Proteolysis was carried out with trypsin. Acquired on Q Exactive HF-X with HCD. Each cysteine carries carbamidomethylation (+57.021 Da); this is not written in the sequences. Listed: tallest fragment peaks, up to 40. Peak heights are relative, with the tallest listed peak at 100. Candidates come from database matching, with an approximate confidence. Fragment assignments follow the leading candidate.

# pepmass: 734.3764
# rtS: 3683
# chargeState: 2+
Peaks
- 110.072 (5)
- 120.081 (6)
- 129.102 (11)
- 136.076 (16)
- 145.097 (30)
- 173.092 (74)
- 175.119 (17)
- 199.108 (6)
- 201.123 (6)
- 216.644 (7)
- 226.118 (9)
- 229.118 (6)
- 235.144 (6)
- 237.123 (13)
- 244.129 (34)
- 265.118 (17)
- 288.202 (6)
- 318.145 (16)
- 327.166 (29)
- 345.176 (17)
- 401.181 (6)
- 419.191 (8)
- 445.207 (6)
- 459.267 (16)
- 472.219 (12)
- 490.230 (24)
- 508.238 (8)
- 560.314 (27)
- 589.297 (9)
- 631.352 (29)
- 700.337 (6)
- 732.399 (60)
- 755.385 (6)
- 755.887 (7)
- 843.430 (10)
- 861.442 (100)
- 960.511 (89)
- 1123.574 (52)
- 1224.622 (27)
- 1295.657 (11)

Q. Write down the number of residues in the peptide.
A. A total of 14 residues.

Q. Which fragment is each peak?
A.
ion	m/z
Y immonium	136.076
a2	145.097
b2	173.092
y1	175.119
int VE-CO	201.123
b3-H2O	226.118
int VE	229.118
int TY-CO	237.123
b3	244.129
int TY	265.118
y2	288.202
b4-H2O	327.166
b4	345.176
y4	459.267
b5-H2O	490.230
b5	508.238
y5	560.314
b6-H2O	589.297
y6	631.352
y7	732.399
y8-H2O	843.430
y8	861.442
y9	960.511
y10	1123.574
y11	1224.622
y12	1295.657

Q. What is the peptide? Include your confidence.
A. TAATYVETATGNIR, confident